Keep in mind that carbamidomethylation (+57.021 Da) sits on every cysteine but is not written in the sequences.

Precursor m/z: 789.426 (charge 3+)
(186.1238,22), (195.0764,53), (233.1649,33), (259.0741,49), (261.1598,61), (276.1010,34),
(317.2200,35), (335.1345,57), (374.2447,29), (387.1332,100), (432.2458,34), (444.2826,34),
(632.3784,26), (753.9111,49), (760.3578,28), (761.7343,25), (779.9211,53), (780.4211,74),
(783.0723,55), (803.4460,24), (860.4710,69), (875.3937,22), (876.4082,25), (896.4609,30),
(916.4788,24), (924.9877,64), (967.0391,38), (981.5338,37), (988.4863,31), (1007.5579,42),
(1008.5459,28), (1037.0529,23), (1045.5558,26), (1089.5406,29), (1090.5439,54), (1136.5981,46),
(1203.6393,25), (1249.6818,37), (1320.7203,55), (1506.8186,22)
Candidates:
* YGNVFSLQM(ox)AWKPVVVVN(deam)GLK: 0.45
* YGNVFSLQMAW(ox)KPVVVVN(deam)GLK: 0.10
Ion assignments under the best match: 335.1345: b3, 1007.5579: y18-H2O++, 967.0391: y17++, 317.2200: y3, 432.2458: y4

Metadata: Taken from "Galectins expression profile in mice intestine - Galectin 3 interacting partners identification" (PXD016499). Biological source: Mus musculus. enzyme=trypsin. Frag. method: HCD.